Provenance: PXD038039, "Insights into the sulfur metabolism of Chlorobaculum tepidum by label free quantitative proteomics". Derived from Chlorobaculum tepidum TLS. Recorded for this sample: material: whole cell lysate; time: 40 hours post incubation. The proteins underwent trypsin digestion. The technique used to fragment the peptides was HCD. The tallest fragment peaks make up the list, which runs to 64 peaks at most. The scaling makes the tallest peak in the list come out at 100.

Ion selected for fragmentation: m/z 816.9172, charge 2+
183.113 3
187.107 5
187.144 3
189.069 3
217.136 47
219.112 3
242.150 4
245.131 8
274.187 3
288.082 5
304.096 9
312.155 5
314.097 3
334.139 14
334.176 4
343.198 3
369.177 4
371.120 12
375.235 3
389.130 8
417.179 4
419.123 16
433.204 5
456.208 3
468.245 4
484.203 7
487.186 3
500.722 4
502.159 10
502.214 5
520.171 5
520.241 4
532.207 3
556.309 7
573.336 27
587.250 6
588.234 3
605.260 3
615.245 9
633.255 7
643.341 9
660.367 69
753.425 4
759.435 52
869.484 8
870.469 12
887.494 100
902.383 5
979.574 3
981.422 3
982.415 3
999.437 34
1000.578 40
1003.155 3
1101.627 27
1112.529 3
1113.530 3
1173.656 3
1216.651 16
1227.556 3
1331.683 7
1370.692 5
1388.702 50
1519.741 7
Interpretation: IMGDDTIQVSPTTVR 0.99
Calculated mass: 1631.8189 Da
Matched intensity: 76%
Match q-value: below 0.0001
Protein: Aspartate-semialdehyde dehydrogenase (asd, Q8KB62)
Organism: Chlorobaculum tepidum
Precursor neutral mass: 1631.820 Da
Residues the ladder does not order: P11-T12, V14-R15
Peak assignments: internal MG = 189.07 | a2 = 217.14 | internal IQ = 242.15 | b2 = 245.13 | y2 = 274.19 | internal GDD = 288.08 | internal MGD = 304.10 | internal TIQ = 343.20 | y3 = 375.24 | internal GDDT = 389.13 | b4 = 417.18 | internal MGDD = 419.12 | b5 = 532.21 | y5-NH3 = 556.31 | y5 = 573.34 | a6 = 605.26 | b6-H2O = 615.25 | b6 = 633.26 | y6-NH3 = 643.34 | y6 = 660.37 | y7 = 759.44 | y8-H2O = 869.48 | y8-NH3 = 870.47 | y8 = 887.49 | y9 = 1000.58 | y10 = 1101.63 | y11 = 1216.65 | y12 = 1331.68 | y13-H2O = 1370.69 | y13 = 1388.70 | y14 = 1519.74
Looks chimeric with: SVFADIPPEQDEER [z=2] - b2 = 187.11 | b3 = 334.18 | y3 = 433.20 | b5 = 520.24 | y7 = 902.38 | y8 = 999.44 | y9 = 1112.53 | y10 = 1227.56